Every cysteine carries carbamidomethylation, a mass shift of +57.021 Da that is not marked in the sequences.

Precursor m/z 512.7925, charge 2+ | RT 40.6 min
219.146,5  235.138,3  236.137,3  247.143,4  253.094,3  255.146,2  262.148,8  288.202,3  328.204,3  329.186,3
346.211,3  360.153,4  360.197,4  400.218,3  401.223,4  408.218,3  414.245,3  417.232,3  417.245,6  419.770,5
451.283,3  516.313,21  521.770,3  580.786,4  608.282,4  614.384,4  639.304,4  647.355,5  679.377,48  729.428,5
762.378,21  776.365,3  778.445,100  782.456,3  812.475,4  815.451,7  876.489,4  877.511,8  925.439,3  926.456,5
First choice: FVVYVLER (prob. 99%)
Chemical formula: C50H77N11O12
Theoretical neutral mass: 1023.5753 Da
Error: -4.7 ppm
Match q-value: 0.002
From protein: ATP-dependent Clp protease adapter protein ClpS (clpS, B8GZM8)
Taxon: Caulobacter vibrioides
Precursor neutral mass: 1023.570 Da
Labelled peaks: y3 +LER = 417.245 | y4 +V = 516.313 | y5 +Y = 679.377 | y6 +V = 778.445 | y7 +V = 877.511 | b2 +FV = 247.143 | b3 +V = 346.211 | y3-NH3 = 400.218 | b3-H2O = 328.204 | a2 = 219.146

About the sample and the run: The biological source of the sample is Caulobacter vibrioides NA1000. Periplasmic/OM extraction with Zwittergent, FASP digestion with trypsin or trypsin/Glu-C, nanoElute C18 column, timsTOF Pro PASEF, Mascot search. Sample conditions: strain: NA1000; medium: PYE. Enzyme: trypsin. Instrument: timsTOF Pro.